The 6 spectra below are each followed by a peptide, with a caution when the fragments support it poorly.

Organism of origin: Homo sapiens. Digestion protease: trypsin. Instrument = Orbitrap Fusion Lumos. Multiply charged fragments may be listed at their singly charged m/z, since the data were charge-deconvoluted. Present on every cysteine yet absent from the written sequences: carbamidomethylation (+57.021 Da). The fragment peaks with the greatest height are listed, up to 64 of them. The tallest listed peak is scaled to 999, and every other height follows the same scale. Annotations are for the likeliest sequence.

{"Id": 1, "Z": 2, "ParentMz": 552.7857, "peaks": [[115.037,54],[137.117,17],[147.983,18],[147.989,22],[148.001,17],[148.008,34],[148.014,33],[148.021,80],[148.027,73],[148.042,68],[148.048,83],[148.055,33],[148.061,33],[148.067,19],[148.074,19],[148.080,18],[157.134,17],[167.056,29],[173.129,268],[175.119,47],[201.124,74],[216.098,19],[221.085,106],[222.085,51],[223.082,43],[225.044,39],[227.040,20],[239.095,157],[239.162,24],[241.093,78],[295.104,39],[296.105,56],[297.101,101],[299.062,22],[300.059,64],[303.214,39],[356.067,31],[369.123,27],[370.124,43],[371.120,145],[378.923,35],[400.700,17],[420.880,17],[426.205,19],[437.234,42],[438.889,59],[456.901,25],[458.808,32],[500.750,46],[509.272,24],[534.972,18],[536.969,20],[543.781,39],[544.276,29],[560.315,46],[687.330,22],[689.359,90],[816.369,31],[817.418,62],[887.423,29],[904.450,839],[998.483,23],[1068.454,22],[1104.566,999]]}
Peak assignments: y1 +R at 175.12; y2 +K at 303.21; y4 +QE at 560.32; y5 +E at 689.36; y6 +Q at 817.42; y7 +S at 904.45; y8++ +I at 509.27; b2 +SI at 201.12; y6-NH3++ at 400.70; y7-NH3 at 887.42; a2 at 173.13; parent-H2O++ at 543.78; parent-NH3++ at 544.28; parent at 1104.57
Leading candidate: SISQEQEKR, probability 99%

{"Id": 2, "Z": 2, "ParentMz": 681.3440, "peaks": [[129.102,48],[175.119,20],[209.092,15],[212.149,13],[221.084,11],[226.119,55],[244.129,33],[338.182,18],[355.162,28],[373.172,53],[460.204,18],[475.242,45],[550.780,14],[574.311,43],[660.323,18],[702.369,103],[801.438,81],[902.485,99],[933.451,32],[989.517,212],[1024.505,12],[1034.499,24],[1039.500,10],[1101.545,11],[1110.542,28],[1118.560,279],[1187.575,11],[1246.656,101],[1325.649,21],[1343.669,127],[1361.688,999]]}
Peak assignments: y1 +R at 175.12; y2 +Y at 338.18; y3 +H at 475.24; y4 +V at 574.31; y5 +Q at 702.37; y6 +V at 801.44; y7 +T at 902.49; y8 +S at 989.52; y9 +E at 1118.56; y10 +K at 1246.66; b2 +DK at 244.13; b3 +E at 373.17; b4 +S at 460.20; b6 +TV at 660.32; b9 +QVH at 1024.51; b10 +Y at 1187.58; y9-H2O++ at 550.78; b2-H2O at 226.12; b3-H2O at 355.16; parent at 1361.69
Leading candidate: DKESTVQVHYR, probability 99%

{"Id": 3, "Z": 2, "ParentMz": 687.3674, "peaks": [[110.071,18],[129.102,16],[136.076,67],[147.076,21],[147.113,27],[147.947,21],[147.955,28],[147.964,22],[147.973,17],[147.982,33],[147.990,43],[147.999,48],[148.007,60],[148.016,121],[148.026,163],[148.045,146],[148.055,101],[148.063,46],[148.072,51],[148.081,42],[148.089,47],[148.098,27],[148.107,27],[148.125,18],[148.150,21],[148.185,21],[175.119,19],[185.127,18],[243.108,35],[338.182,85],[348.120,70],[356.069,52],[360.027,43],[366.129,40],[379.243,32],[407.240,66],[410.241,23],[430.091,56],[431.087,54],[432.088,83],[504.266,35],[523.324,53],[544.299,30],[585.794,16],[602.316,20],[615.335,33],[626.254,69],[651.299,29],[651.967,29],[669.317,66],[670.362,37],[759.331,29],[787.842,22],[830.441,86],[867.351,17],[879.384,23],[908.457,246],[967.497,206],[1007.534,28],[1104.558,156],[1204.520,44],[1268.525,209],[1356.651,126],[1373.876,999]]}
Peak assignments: y1 +R at 175.12; y8 at 830.44; y9 +H at 967.50; y10 +H at 1104.56; y11++ +V at 602.32; b4 at 407.24; b5 +H at 544.30; b6 +A at 615.34; a4 at 379.24; imm(H) at 110.07
Leading candidate: VAVHHAEAEALAR, probability 90%

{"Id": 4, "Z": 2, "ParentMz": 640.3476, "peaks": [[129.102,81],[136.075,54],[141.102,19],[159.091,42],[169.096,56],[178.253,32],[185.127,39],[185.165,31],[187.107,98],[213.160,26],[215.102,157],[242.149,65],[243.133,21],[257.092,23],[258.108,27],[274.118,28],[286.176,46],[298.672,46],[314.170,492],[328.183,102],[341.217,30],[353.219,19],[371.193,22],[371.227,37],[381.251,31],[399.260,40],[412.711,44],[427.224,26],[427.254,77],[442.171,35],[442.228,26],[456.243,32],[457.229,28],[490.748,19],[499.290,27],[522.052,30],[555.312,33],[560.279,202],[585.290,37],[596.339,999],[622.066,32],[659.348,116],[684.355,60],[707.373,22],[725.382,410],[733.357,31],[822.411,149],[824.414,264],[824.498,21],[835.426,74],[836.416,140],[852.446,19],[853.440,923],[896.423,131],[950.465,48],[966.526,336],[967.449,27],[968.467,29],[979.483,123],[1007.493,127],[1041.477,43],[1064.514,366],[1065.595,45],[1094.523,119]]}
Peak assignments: no ion series assigned
Leading candidate: no confident match

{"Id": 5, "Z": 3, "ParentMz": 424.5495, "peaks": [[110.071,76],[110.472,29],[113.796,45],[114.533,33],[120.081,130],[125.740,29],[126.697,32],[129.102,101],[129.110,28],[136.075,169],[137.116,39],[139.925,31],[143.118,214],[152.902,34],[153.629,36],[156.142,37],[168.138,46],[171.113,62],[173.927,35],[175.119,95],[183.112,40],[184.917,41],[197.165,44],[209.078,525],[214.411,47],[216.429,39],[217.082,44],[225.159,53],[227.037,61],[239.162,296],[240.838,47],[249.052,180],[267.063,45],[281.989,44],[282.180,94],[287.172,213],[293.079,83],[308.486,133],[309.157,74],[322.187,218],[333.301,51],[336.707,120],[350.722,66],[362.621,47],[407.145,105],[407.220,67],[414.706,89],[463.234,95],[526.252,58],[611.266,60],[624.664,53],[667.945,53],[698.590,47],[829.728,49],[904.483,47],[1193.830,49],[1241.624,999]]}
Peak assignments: no ion series assigned
Leading candidate: unassigned

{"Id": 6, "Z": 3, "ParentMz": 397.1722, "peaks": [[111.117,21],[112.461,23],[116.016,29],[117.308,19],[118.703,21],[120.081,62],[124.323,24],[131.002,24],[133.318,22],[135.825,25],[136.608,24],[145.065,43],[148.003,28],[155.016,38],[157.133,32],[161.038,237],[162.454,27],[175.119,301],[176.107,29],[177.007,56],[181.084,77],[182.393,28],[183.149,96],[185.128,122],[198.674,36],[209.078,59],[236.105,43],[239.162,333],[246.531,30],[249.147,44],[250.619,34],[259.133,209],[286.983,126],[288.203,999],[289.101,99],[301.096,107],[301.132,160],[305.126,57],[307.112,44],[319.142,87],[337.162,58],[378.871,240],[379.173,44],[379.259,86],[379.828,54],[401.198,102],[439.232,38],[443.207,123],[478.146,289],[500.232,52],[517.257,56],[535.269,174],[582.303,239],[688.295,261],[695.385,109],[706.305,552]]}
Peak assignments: no ion series assigned
Leading candidate: no confident match